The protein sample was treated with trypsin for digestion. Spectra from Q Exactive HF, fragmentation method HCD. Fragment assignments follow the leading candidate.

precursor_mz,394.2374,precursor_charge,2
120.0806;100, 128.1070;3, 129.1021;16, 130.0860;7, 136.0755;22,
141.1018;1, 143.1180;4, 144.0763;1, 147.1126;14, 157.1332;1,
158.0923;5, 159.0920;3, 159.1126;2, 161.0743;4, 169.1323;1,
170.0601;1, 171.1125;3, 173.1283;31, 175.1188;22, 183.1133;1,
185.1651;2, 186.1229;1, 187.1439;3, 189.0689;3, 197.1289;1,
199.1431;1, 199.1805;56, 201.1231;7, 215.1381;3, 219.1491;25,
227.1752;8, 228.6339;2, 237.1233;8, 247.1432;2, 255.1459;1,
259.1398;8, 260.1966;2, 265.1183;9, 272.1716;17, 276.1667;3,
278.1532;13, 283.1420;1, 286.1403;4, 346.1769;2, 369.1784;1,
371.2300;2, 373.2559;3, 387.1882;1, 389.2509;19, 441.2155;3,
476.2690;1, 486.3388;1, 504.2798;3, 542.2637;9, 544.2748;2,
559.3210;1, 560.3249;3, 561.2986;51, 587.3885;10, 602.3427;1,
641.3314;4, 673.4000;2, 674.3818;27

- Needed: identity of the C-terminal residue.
  Arginine (R)

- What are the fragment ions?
  175.1188	y1 +R
276.1667	y2 +T
389.2509	y3 +I
504.2798	y4 +D
561.2986	y5 +G
674.3818	y6 +L
227.1752	b2 +IL
158.0923	y1-NH3
259.1398	y2-NH3
544.2748	y5-NH3
199.1805	a2
286.1403	int. LGD
387.1882	int. GDIT

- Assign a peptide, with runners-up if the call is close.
  - ILGDITR (confidence 0.99)